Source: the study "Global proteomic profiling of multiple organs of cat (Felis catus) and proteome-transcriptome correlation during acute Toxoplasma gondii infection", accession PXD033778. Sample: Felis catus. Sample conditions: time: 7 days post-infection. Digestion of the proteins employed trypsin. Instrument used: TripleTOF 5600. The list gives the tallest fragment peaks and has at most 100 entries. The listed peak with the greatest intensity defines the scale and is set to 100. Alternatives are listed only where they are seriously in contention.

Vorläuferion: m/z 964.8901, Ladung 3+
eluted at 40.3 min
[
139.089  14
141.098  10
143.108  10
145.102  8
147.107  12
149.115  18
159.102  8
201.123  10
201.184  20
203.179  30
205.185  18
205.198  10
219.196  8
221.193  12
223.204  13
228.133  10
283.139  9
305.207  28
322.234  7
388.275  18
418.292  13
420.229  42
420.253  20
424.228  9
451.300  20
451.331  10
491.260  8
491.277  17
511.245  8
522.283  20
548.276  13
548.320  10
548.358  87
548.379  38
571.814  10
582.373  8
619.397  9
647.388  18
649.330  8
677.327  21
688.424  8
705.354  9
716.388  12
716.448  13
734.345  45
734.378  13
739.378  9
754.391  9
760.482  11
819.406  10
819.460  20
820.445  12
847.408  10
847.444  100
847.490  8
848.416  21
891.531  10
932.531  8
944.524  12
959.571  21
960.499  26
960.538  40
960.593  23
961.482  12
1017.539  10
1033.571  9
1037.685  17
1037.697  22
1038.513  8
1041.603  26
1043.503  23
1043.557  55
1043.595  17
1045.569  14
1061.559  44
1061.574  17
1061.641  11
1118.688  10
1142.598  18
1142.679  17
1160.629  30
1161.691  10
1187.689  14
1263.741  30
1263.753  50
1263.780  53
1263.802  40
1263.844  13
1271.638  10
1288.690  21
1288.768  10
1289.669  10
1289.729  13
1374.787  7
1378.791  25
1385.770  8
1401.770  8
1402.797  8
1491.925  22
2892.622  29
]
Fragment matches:
* 491.28 = b2
* 548.38 = y2
* 847.44 = b6
* 932.53 = a7
* 960.54 = b7
* 1037.70 = y4
* 1043.56 = b8-H2O
* 1061.57 = b8
* 1160.63 = b9
* 1263.78 = y6
* 1288.69 = b10
* 1378.79 = y7
* 1401.77 = b11
* 1491.93 = y8
Possible sequences:
- [iTRAQ8plex]-DAGEGLLTVQILDPEGK[iTRAQ8plex]PK[iTRAQ8plex] [secure, 99%]
Modifications: an iTRAQ 8-plex tag on the N-terminus, an iTRAQ 8-plex tag on K17 and an iTRAQ 8-plex tag on K19; Chemical formula: C108[13C]21H218N31[15N]3O39; Monoisotopic mass: 2891.6736 Da; Error: -8.7 ppm; Intensity explained: 25%; Cleavages seen: 11 of 18; Protein match: Calponin-homology (CH) domain-containing protein (FLNC, A0ABI7X0H7); Position in protein: 1590-1608; Taxon: Felis catus; Measured neutral mass: 2891.648 Da; Order not fixed by the main ion series: D1-A2, G3-L6, P14-E15, G16-K17, P18-K19